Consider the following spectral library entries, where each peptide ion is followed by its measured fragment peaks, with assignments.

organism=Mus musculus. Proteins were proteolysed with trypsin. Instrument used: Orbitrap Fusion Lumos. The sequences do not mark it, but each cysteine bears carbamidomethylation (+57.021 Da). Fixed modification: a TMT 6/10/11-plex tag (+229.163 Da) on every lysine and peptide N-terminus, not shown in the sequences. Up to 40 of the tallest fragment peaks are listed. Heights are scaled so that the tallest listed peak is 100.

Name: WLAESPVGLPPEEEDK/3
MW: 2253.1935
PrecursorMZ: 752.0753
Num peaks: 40
136.076 8
169.134 14 int PV-CO
195.113 9 int PP
197.129 9 int PV
199.108 25 int PE-CO
227.103 26 int PE
230.170 79 intact tag
241.082 8
254.150 14 int PVG
324.156 7 int PPE
356.146 11 int PEE
376.276 74 y1
388.255 11 a1
416.250 41 b1
453.198 6 int PPEE
488.246 31 y6^2
491.303 29 y2
501.339 7 a2
529.334 44 b2
536.772 53 y7^2
600.371 42 b3
602.336 7 y3-H2O
620.346 33 y3
697.270 6 int PPEEED
701.418 11 a4
729.414 69 b4
731.378 8 y4-H2O
749.388 45 y4
788.452 15 a5
798.436 42 b5-H2O
816.446 100 b5
860.424 11 y5-H2O
878.431 29 y5
975.484 51 y6
984.574 6 a7
1012.567 13 b7
1041.594 7 a8
1069.588 45 b8
1072.536 39 y7
1154.678 6
Confidence: 99%